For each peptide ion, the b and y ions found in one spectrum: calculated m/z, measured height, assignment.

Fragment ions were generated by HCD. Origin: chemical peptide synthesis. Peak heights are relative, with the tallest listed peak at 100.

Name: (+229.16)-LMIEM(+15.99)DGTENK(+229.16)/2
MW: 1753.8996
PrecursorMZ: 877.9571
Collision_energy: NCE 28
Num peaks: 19
343.254 62 b_1
376.276 25 y_1
474.295 60 b_2
490.319 35 y_2
587.379 42 b_3
619.361 15 y_3
716.421 43 b_4
720.409 5 y_4
777.430 100 y_5
863.457 5 b_5
892.457 18 y_6
978.484 27 b_6
1035.505 2 b_7
1039.493 9 y_7
1136.553 2 b_8
1168.535 11 y_8
1265.595 4 b_9
1281.619 7 y_9
1412.660 6 y_10

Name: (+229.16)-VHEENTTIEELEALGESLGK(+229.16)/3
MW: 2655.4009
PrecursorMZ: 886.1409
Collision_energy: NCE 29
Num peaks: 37
329.239 2 b_1
376.276 16 y_1
419.716 2 b_5(2+)
433.297 63 y_2
466.298 2 b_2
470.240 3 b_6(2+)
520.764 9 b_7(2+)
546.381 19 y_3
577.306 7 b_8(2+)
595.340 2 b_3
633.413 31 y_4
641.827 35 b_9(2+)
706.349 100 b_10(2+)
724.383 3 b_4
762.456 21 y_5
762.891 34 b_11(2+)
819.477 82 y_6
827.412 71 b_12(2+)
838.426 4 b_5
862.931 48 b_13(2+)
919.473 4 b_14(2+)
932.561 21 y_7
939.473 6 b_6
947.983 3 b_15(2+)
1003.599 14 y_8
1012.505 3 b_16(2+)
1040.521 9 b_7
1132.641 9 y_9
1153.605 18 b_8
1245.725 2 y_10
1282.648 10 b_9
1374.768 2 y_11
1411.690 10 b_10
1503.810 2 y_12
1524.774 3 b_11
1653.817 3 b_12
1724.854 2 b_13

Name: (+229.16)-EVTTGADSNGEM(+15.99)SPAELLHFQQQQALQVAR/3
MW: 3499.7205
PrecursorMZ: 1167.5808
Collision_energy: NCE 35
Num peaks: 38
175.119 25 y_1
246.156 16 y_2
345.224 14 y_3
359.213 48 b_1
458.281 38 b_2
473.283 17 y_4
559.329 34 b_3
586.367 15 y_5
657.404 20 y_6
660.377 27 b_4
717.398 24 b_5
727.387 28 y_12(2+)
783.929 3 y_13(2+)
785.463 21 y_7
788.435 37 b_6
840.471 3 y_14(2+)
903.462 74 b_7
904.992 3 y_15(2+)
913.521 26 y_8
989.037 12 y_17(2+)
990.494 20 b_8
1032.553 3 y_18(2+)
1041.580 37 y_9
1104.537 27 b_9
1161.558 17 b_10
1169.639 65 y_10
1199.103 4 y_21(2+)
1230.581 3 b_21(2+)
1290.601 41 b_11
1316.707 100 y_11
1392.672 4 y_25(2+)
1453.766 78 y_12
1524.669 12 b_13
1566.850 28 y_13
1679.934 13 y_14
1808.977 4 y_15
1880.014 4 y_16
1977.067 10 y_17

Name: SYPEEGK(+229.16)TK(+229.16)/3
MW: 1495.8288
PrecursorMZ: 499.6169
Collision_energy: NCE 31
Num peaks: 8
251.103 6 b_2
376.276 4 y_1
417.794 2 y_3(2+)
446.305 23 y_4(2+)
477.323 6 y_2
510.826 54 y_5(2+)
575.348 43 y_6(2+)
623.874 100 y_7(2+)

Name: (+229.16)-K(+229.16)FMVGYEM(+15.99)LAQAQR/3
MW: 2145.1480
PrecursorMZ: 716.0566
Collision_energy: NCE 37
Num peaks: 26
175.119 51 y_1
287.159 1 y_5(2+)
294.218 26 b_1(2+)
303.178 7 y_2
367.752 50 b_2(2+)
374.215 12 y_3
433.272 100 b_3(2+)
482.806 44 b_4(2+)
502.273 17 y_4
511.317 65 b_5(2+)
573.310 36 y_5
587.428 12 b_1
592.849 43 b_6(2+)
657.370 90 b_7(2+)
686.394 30 y_6
730.888 25 b_8(2+)
734.497 8 b_2
787.430 7 b_9(2+)
822.948 4 b_10(2+)
833.430 3 y_7
865.537 15 b_3
886.978 2 b_11(2+)
1021.627 9 b_5
1182.557 4 y_10
1184.690 3 b_6
1313.733 5 b_7

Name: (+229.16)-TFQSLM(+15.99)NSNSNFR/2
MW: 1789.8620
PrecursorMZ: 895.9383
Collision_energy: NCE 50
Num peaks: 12
175.119 76 y_1
322.187 17 y_2
331.218 100 b_1
436.230 15 y_3
478.286 57 b_2
523.262 9 y_4
606.345 64 b_3
637.305 10 y_5
693.377 47 b_4
724.337 8 y_6
806.461 11 b_5
838.380 5 y_7

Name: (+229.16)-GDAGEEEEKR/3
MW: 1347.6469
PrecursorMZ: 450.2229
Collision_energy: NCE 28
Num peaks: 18
175.119 77 y_1
281.153 4 y_4(2+)
303.214 34 y_2
345.674 13 y_5(2+)
402.219 61 b_2
432.257 30 y_3
473.256 50 b_3
474.225 29 y_8(2+)
530.277 100 b_4
561.299 53 y_4
659.320 70 b_5
690.342 48 y_5
788.362 19 b_6
819.384 9 y_6
876.406 6 y_7
917.405 5 b_7
947.443 6 y_8
1046.448 6 b_8

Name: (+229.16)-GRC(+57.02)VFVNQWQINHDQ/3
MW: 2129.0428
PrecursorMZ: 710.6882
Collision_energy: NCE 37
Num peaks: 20
147.076 4 y_1
262.103 12 y_2
351.700 4 b_4(2+)
399.162 28 y_3
425.234 16 b_5(2+)
474.768 10 b_6(2+)
513.205 13 y_4
531.789 25 b_7(2+)
595.819 90 b_8(2+)
626.289 8 y_5
688.858 52 b_9(2+)
702.392 5 b_4
752.888 100 b_10(2+)
754.348 3 y_6
809.430 20 b_11(2+)
849.460 7 b_5
866.451 41 b_12(2+)
948.529 6 b_6
1062.572 6 b_7
1190.630 8 b_8